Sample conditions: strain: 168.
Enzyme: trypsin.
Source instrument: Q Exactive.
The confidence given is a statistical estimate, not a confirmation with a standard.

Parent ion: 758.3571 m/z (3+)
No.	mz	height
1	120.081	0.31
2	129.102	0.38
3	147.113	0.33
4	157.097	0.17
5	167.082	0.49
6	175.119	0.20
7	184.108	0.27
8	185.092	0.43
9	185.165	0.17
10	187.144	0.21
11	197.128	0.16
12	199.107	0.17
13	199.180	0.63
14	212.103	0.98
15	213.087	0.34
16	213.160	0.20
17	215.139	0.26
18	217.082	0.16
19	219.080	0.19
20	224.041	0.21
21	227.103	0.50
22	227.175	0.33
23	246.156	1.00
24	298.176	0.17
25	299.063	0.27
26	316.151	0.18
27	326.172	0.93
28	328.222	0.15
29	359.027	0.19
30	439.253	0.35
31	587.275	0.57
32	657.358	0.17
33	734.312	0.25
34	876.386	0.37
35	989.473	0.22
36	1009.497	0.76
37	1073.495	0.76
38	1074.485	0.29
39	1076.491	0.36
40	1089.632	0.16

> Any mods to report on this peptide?
Yes. Present: oxidation on M7 and oxidation on M15.

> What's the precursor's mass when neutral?
Using (m/z − 1.00728) × 3, the mass is 2272.049 Da.

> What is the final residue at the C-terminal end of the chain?
R, that is, arginine.

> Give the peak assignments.
y1 +R 175.119 | y2 +A 246.156 | y5 +PED 587.275 | y6 +M[Oxidation] 734.312 | y9 +PEI 1073.495 | b2 +DP 213.087 | b3 +I 326.172 | b4 +I 439.253 | b6 +FA 657.358 | b9 +M[Oxidation]AN 989.473 | y9-CH4SO 1009.497 | a2 185.092 | a3 298.176 | NP-CO internal 184.108 | PE-CO internal 199.107 | II-CO internal 199.180 | NP internal 212.103 | AM[Oxidation] internal 219.080 | PE internal 227.103 | II internal 227.175 | imm. F 120.081

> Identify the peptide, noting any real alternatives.
DPIIFAM[Oxidation]ANPNPEIM[Oxidation]PEDAR
Probability: 0.99

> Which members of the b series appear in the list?
b2, b3, b4, b6 and b9.

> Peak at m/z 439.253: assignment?
m/z 439.253 is identified as b4, representing the first 4 residues (DPII), charge 1+.